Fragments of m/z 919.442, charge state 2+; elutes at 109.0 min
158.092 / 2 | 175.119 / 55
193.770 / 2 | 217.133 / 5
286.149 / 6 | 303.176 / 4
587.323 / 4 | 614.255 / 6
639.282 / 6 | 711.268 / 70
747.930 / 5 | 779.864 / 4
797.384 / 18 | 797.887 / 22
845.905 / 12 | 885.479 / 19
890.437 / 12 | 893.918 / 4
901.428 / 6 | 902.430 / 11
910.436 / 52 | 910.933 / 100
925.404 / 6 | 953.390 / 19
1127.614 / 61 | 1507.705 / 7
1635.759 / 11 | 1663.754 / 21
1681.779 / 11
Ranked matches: {"FPSQNDLEAVQGNIQR and a sodium ion in place of a proton (+21.982 Da), position not fixed by the fragments": "40%"}
Neutral mass: 1836.869 Da
Fragment assignments: y1-NH3+ at 158.092 | y1+ at 175.119 | a2+ at 217.133 | y2-NH3+ at 286.149 | y2+ at 303.176 | y5+ at 587.323 | b6+ at 711.268 | y14++ at 797.384 | y14++ iso1 at 797.887 | y15++ at 845.905 | y8+ at 885.479 | precursor-H2O++ at 910.436 | precursor-NH3++ at 910.933 | a8+ at 925.404 | b8+ at 953.390 | y10+ at 1127.614 | a15+ at 1635.759 | b15+ at 1663.754

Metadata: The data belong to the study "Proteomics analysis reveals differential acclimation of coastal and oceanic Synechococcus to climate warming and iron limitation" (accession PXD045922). Recorded for this sample: organism: Synechococcus sp; material: cells; medium: Aquil synthetic seawater. The digest was prepared with trypsin. Data were collected on Q Exactive.